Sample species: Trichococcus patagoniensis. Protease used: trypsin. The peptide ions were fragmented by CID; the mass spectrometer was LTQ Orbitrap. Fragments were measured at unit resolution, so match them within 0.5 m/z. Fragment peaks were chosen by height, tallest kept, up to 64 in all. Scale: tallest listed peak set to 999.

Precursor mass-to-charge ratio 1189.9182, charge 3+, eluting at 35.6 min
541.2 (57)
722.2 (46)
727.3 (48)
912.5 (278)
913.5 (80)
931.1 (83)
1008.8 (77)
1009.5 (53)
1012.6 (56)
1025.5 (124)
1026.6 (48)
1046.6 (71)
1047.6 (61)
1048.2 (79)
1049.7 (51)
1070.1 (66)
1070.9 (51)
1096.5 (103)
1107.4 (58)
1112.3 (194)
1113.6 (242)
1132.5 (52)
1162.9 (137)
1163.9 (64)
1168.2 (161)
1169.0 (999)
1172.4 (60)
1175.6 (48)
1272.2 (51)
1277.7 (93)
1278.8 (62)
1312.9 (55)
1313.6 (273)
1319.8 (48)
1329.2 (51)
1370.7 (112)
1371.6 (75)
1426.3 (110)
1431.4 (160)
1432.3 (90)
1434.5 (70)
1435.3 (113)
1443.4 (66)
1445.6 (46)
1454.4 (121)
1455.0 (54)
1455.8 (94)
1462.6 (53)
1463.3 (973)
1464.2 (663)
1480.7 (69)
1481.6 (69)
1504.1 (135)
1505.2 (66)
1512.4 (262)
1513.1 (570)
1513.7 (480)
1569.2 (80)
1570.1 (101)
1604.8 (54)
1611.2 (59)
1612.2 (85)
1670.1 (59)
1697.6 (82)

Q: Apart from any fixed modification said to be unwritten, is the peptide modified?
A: Yes. On the peptide: oxidation on M21.

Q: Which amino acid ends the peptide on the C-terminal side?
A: R, arginine.

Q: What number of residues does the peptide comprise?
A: 34 residues long.

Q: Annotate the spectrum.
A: {"541.2": "y5", "727.3": "y7", "912.5": "y9", "913.5": "y9 13C", "931.1": "y18++", "1012.6": "y19++", "1025.5": "y10", "1026.6": "y10 13C", "1048.2": "y20++", "1096.5": "y11", "1112.3": "y21++", "1113.6": "y32+++", "1169.0": "y22++", "1272.2": "b24++", "1277.7": "y24++", "1313.6": "y25++", "1319.8": "b25-H2O++", "1370.7": "y26++", "1454.4": "y28-H2O++", "1455.8": "b28-H2O++ or b14-H2O", "1463.3": "y28++", "1504.1": "y29-H2O++ or y29-NH3++", "1513.1": "y29++", "1569.2": "y30++", "1604.8": "y31++", "1611.2": "b31++", "1697.6": "b33++"}

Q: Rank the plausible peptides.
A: TEEAIVGQDAFALKAYSNTDM(+15.99)AEAIGQSVGHTAR
Reliability: near certain, 99%
Close rivals: none close